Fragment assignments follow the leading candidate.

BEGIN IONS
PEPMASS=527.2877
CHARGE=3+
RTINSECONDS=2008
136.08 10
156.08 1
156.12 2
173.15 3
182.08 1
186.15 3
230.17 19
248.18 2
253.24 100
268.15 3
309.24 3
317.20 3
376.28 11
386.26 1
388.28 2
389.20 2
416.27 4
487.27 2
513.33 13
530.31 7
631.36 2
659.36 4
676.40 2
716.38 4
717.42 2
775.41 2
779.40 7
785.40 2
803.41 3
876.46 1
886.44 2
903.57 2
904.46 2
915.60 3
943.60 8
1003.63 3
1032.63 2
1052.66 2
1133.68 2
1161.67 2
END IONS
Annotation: 136.08 [Imm-Y], 230.17 [tag ion], 317.20 [b1], 376.28 [y1], 388.28 [a2], 416.27 [b2], 513.33 [y2], 530.31 [b3], 631.36 [a4], 659.36 [b4], 676.40 [y3], 716.38 [b5], 775.41 [a6], 785.40 [b6-H2O], 803.41 [b6], 876.46 [a7], 886.44 [b7-H2O], 904.46 [b7]
Suggested sequence: [+229.1629]-SVNEGSTYHK[+229.1629]
How sure: very strong, 99%
Modifications: a TMT 6/10/11-plex tag on the N-terminus and a TMT 6/10/11-plex tag on K10; Formula: C63[13C]8H112N16[15N]2O22; Monoisotopic mass: 1578.8408 Da; Explained intensity: 38%; Backbone bonds with an ion: 9 of 9; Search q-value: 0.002; From protein: Protein phosphatase 1 regulatory subunit 12A (PPP1R12A, O14974); Position in protein: 542-551; Taxon: Homo sapiens; Neutral mass: 1578.841 Da; Order not fixed by the main ion series: none

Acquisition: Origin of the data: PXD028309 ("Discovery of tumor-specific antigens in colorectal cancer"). Sample organism: Homo sapiens. The sample: material: colon tissue (tumor and matched normal adjacent tissue); clinical group: colorectal cancer patient; extract: MHC class I immunoprecipitation (W6/32); tmt channels: normal adjacent tissue (126) and tumor (127N). Protein cleavage by trypsin. The mass spectrometer was Orbitrap Exploris 480.